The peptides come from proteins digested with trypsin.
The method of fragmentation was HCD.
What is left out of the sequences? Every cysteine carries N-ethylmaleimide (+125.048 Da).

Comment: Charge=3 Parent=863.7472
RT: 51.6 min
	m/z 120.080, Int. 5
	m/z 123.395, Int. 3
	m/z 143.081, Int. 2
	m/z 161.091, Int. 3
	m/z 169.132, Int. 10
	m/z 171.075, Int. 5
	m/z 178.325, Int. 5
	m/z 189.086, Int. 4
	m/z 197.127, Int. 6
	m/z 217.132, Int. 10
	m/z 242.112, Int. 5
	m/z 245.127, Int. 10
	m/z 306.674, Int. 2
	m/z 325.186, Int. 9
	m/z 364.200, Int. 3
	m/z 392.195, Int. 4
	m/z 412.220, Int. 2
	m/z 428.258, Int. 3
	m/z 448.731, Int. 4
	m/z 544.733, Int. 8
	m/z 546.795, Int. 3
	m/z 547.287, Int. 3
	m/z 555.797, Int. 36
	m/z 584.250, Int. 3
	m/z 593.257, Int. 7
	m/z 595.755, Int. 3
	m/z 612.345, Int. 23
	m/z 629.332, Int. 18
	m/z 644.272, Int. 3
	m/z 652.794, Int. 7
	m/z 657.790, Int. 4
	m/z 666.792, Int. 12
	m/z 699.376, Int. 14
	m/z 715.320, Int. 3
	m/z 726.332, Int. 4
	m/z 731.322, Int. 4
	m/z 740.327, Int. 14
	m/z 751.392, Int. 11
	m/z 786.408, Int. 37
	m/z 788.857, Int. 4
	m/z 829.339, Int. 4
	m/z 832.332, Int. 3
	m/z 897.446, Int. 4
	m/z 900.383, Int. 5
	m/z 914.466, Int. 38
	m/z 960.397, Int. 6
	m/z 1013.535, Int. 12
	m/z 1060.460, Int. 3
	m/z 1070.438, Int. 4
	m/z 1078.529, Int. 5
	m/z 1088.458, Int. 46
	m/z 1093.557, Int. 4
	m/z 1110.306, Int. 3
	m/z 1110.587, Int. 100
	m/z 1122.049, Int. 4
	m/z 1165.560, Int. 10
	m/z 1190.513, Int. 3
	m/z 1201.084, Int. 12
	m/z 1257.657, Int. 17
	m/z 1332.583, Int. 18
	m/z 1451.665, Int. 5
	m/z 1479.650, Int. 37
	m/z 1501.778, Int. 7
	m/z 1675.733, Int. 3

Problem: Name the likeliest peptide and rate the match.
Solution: {"STASSSSSHQQPFFPVQSSPSGPVR": 0.99}

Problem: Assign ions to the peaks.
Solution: F immonium = 120.080 | a2 = 161.091 | int. PV-CO = 169.132 | b2-H2O = 171.075 | b2 = 189.086 | int. PV = 197.127 | int. PF-CO = 217.132 | b3-H2O = 242.112 | int. PF = 245.127 | y6++ = 306.674 | int. PVQ = 325.186 | int. PFF = 392.195 | int. PVQS = 412.220 | y4 = 428.258 | y9-H2O++ = 448.731 | b11++ = 544.733 | y11-H2O++ = 546.795 | y11-NH3++ = 547.287 | y11++ = 555.797 | b12-H2O++ = 584.250 | b12++ = 593.257 | y6 = 612.345 | y12++ = 629.332 | b13-H2O++ = 657.790 | b13++ = 666.792 | y7 = 699.376 | b14-H2O++ = 731.322 | b14++ = 740.327 | y14++ = 751.392 | y8 = 786.408 | b15++ = 788.857 | y9-NH3 = 897.446 | y9 = 914.466 | b10 = 960.397 | y10 = 1013.535 | a11 = 1060.460 | b11-H2O = 1070.438 | y20++ = 1078.529 | b11 = 1088.458 | y11-NH3 = 1093.557 | y11 = 1110.587 | y21++ = 1122.049 | y22++ = 1165.560 | y23++ = 1201.084 | y12 = 1257.657 | b13 = 1332.583 | b14 = 1479.650 | y14 = 1501.778